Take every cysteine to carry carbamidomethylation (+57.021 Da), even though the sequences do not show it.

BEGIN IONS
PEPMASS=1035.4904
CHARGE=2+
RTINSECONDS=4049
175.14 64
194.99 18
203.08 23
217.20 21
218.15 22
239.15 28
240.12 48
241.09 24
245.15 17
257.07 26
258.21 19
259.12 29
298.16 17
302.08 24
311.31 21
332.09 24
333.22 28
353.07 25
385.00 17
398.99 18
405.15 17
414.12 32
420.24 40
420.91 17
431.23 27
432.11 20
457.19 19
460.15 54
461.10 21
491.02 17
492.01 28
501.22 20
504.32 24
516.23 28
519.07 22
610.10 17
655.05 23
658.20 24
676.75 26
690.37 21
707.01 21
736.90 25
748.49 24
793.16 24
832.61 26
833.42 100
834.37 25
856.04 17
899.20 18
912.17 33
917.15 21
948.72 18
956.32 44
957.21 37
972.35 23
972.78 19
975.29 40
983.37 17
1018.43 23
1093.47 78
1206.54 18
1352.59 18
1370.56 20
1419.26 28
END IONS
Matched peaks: y1 (175.14), b2 (203.08), y3-17 (302.08), b3 (332.09), y4 (420.24), b4 (460.15), b4 13C (461.10), y10 (956.32), y11 (1093.47), y12 (1206.54), y13-17 (1352.59)
Sequence: MAEQQLYIHGGYTSATSGR
Conf.: confident, 99%
Mods: none
Calculated monoisotopic mass: 2068.9636 Da
Mass error: +1.3 ppm
Matched intensity: 24%
Backbone bonds with an ion: 8 of 18
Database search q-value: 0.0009
From protein: Betaine aldehyde dehydrogenase (betB, Q7AH91)
Residues: 4-22
Measured neutral mass: 2068.966 Da

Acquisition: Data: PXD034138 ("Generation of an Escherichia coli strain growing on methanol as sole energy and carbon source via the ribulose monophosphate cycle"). The analysed material came from Escherichia coli. Experimental condition: material: cells. Digestion protease: trypsin. Acquisition instrument: Orbitrap Fusion Lumos. The fragment scans are low resolution (about ±0.5 m/z).